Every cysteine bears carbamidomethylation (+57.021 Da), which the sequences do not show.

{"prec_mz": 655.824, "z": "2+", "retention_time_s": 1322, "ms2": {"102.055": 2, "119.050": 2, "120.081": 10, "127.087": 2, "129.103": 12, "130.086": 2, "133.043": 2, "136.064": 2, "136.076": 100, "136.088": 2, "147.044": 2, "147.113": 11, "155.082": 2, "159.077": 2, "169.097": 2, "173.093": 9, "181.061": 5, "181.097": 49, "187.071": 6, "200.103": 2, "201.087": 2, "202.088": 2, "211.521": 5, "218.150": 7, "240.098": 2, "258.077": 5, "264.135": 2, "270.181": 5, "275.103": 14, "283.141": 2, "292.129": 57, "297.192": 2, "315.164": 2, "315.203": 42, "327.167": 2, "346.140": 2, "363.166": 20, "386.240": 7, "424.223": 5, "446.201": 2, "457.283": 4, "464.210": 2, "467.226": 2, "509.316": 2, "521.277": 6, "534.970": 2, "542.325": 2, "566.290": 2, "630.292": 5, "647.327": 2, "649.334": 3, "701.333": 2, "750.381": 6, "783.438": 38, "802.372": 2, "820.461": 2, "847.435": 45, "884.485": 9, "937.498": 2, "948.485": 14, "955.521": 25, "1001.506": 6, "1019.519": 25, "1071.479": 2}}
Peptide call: YQATPTQGM[+15.9949]VAK (prob. 0.99)
Molecular formula: C56H91N15O19S
Monoisotopic mass: 1309.6336 Da
Intensity explained: 70%
Backbone bonds with an ion: 8 of 11
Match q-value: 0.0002
From protein: Phosphoribosylformylglycinamidine synthase (purL, Q18CW3)
Protein positions: 690-701
Observed mass: 1309.633 Da
Order not shown by the fragments: Y1-Q2, G8-V10
Labelled peaks:
129.10  y1-H2O
130.09  y1-NH3
136.08  Y immonium
147.11  y1
155.08  int. AT-H2O
173.09  int. AT
200.10  int. QA
218.15  y2
264.14  a2
275.10  b2-NH3
292.13  b2
327.17  int. PTQ
346.14  b3-NH3
363.17  b3
424.22  y8++
446.20  b4-H2O
464.21  b4
521.28  y5
630.29  int. PTQGM[+15.9949]V
649.33  y6
750.38  y7
783.44  y8-CH4SO
847.44  y8
884.49  y9-CH4SO
948.49  y9
955.52  y10-CH4SO
1001.51  y10-H2O
1019.52  y10

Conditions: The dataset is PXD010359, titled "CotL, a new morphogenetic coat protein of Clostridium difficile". Sample source (organism): Clostridioides difficile 630. Recorded for this sample: strain: 630; material: spores; extract: total spore proteins, urea 8 M. The proteins were cleaved with trypsin. Fragmentation: HCD; instrument: Q Exactive HF.